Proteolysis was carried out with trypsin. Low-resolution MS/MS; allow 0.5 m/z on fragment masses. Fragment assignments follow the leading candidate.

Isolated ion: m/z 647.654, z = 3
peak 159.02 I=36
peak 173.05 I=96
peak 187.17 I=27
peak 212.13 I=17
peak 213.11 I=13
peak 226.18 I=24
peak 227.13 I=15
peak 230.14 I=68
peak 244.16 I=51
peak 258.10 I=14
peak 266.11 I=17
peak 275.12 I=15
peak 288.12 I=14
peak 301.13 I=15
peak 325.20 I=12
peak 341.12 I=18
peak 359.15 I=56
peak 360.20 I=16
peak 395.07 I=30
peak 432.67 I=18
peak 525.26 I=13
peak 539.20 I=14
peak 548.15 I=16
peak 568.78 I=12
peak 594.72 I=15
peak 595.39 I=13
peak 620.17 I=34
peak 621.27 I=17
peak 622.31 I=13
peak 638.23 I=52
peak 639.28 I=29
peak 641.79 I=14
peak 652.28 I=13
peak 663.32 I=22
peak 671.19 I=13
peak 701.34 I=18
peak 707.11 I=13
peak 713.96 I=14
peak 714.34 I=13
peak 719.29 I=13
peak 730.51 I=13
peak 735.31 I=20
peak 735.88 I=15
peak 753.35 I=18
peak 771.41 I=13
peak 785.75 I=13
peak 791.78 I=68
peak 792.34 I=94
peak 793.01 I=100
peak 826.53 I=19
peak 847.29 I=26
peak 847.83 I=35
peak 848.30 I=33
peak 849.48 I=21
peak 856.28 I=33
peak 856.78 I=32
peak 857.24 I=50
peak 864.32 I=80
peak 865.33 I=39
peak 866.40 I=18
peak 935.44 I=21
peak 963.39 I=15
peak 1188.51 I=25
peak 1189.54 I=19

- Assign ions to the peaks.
  244.16 (y2), 638.23 (y5), 864.32 (y7), 432.67 (y7++), 963.39 (y8), 1188.51 (y10), 594.72 (y10++), 663.32 (y11++), 792.34 (y13++), 856.28 (y14++), 230.14 (b2), 359.15 (b3), 753.35 (b6), 539.20 (b9++), 652.28 (b11++), 701.34 (b12++), 226.18 (y2-H2O), 620.17 (y5-H2O), 212.13 (b2-H2O), 341.12 (b3-H2O), 735.31 (b6-H2O), 847.29 (y7-NH3 or y14-H2O++), 641.79 (parent-H2O+++), 360.20 (b3 isotope), 639.28 (y5 isotope), 865.33 (y7 isotope), 1189.54 (y10 isotope)

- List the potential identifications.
  TKEPC[+57.0215]HPKVPEPC[+57.0215]HPK
Reliability: near certain, 99%

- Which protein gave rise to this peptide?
  Cornifin-A (SPRR1A, P35321), residues 37 to 52 (other genes whose proteins hold it: 1).

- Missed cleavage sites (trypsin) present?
  Yes, 2; the enzyme did not cut after K2 and K8.